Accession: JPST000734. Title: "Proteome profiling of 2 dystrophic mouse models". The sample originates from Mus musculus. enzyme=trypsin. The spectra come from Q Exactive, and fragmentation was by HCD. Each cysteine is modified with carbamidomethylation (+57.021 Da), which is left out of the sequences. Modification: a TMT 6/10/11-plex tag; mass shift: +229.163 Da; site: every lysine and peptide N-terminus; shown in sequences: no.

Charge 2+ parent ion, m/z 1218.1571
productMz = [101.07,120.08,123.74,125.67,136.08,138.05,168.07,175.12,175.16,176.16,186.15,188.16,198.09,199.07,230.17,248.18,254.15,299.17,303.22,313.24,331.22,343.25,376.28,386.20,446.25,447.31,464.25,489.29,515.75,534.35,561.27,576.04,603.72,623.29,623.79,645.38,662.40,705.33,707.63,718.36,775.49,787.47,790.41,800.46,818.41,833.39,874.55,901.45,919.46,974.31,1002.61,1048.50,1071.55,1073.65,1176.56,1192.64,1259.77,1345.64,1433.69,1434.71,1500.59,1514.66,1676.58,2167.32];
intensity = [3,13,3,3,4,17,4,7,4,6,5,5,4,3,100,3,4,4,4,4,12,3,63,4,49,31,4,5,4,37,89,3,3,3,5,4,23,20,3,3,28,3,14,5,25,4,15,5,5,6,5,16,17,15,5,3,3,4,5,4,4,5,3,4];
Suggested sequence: TDDSGLTEQSVAQVLQSAK (prob. 99%)
Formula: C97[13C]8H177N25[15N]2O38
Matched intensity: 76%
Backbone bonds with an ion: 16 of 18
Protein match: Coatomer subunit zeta-2 (Copz2, Q9JHH9)
Position in protein: 178-196
Order taken from the database: S4-G5, S10-V11
What each peak is: 101.07: Imm-Q; 230.17: cleaved tag; 299.17: int(VAQ); 303.22: a1; 331.22: b1; 376.28: y1; 386.20: int(QSVA); 446.25: b2; 447.31: y2; 534.35: y3; 561.27: b3; 645.38: y4-NH3; 662.40: y4; 705.33: b5; 775.49: y5; 790.41: a6; 800.46: y13-H2O(2+); 818.41: b6; 874.55: y6; 901.45: b7-H2O; 919.46: b7; 1002.61: y7; 1048.50: b8; 1073.65: y8; 1176.56: b9; 1345.64: b11-NH3; 1433.69: b12